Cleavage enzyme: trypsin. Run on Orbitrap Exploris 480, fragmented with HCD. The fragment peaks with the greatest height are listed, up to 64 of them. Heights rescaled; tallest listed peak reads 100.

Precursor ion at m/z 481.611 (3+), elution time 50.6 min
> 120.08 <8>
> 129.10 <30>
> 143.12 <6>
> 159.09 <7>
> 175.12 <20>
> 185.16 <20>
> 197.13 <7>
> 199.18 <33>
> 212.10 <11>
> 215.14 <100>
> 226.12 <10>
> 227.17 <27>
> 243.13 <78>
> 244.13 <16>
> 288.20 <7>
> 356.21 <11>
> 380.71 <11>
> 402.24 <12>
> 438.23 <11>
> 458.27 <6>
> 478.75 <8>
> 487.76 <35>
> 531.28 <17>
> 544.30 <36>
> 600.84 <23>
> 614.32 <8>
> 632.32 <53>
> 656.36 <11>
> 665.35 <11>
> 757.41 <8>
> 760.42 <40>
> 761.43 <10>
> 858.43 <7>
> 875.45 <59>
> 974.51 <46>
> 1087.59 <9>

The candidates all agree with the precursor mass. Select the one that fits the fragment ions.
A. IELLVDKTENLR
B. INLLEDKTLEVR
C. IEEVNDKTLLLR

Result: A, IELLVDKTENLR. Looking at matched b and y ions, we get 16 for A, 1 for B and 4 for C.

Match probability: 0.99
Annotation: y1 175.12 | y2 288.20 | y3 402.24 | y4 531.28 | y5 632.32 | y6 760.42 | y6(2+) 380.71 | y7 875.45 | y7(2+) 438.23 | y8 974.51 | y8(2+) 487.76 | y9 1087.59 | y9(2+) 544.30 | y10(2+) 600.84 | b2 243.13 | b3 356.21 | y5-H2O 614.32 | y7-NH3 858.43 | y8-H2O(2+) 478.75 | y11-H2O(2+) 656.36 | a2 215.14 | internal LL-CO 199.18 | internal LL 227.17 | internal DK 244.13